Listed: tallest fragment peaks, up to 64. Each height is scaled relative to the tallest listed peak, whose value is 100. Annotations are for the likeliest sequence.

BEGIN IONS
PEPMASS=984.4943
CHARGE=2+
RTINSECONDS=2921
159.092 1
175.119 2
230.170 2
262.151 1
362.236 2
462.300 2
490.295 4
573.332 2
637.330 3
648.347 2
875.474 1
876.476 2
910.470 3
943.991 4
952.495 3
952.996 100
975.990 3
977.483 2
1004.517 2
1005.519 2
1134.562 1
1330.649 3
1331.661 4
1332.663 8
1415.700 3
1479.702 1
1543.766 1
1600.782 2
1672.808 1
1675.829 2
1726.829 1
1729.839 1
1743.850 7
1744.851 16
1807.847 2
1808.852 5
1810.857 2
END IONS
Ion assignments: y1 +R 175.119, y2 +S 262.151, y5 +SWL 648.347, y7 +QV 875.474, y8 +E 1004.517, y11 +PTE 1331.661, b1 +[+304.2071]-G 362.236, b2 +Q 490.295, b3 +M[+15.9949] 637.330, b3-CH4SO 573.332, a2 462.300, prec-CH4SO++ 952.495, prec-NH3++ 975.990, imm W 159.092
Proposed peptide: [+304.2071]-GQM[+15.9949]PTEEQVSWLSR, probability 90%
Calculated mass: 1966.9743 Da
Protein's organism: Mus musculus
Neutral mass: 1966.974 Da

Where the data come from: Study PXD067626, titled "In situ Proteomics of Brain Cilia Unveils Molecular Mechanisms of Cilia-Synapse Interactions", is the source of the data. Sampled organism(s): Mus musculus. Recorded for this sample: extract: streptavidin-enriched biotinylated proteins; fraction: fraction 6. Digested with trypsin. Which fragmentation method? HCD.